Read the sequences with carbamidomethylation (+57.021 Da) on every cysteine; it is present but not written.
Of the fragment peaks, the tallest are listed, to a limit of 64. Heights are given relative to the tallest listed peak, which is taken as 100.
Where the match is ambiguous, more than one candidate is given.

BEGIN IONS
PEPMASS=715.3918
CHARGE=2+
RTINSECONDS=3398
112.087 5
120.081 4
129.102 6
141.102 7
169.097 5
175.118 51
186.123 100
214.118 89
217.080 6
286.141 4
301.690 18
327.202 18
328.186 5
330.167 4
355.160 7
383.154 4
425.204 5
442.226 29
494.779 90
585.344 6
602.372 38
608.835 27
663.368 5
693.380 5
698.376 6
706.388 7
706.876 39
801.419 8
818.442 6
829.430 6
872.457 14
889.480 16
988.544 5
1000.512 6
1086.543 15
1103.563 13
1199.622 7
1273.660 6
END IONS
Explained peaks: 112.087 Imm-R-NH3 | 175.118 y1+ | 186.123 a2+ | 214.118 b2+ | 217.080 int(TD) | 286.141 int(DVA) | 327.202 b3+ | 328.186 int(VLD) | 425.204 b4-NH3+ | 442.226 b4+ | 494.779 y9++ | 585.344 y5-NH3+ | 602.372 y5+ | 608.835 y11++ | 706.388 precursor-H2O++ | 706.876 precursor-NH3++ | 801.419 y7-NH3+ | 818.442 y7+ | 872.457 y8-NH3+ | 889.480 y8+ | 988.544 y9+ | 1086.543 y10-NH3+ | 1199.622 y11-NH3+
Peptide call: NVLDVATDASLRR (0.99)
PTMs: none | Chemical formula: C59H104N20O21 | Calculated mass: 1428.7685 Da | Mass error: +0.4 ppm | Cleavages seen: 7 of 12 | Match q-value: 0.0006 | Measured neutral mass: 1428.769 Da | Order not fixed by the main ion series: N1-V2, T7-D8, A9-R12

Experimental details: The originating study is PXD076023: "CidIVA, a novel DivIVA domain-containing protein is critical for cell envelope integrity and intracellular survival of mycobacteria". The protein sample was treated with trypsin for digestion. Tandem mass spectra were obtained on orbitrap by means of HCD fragmentation.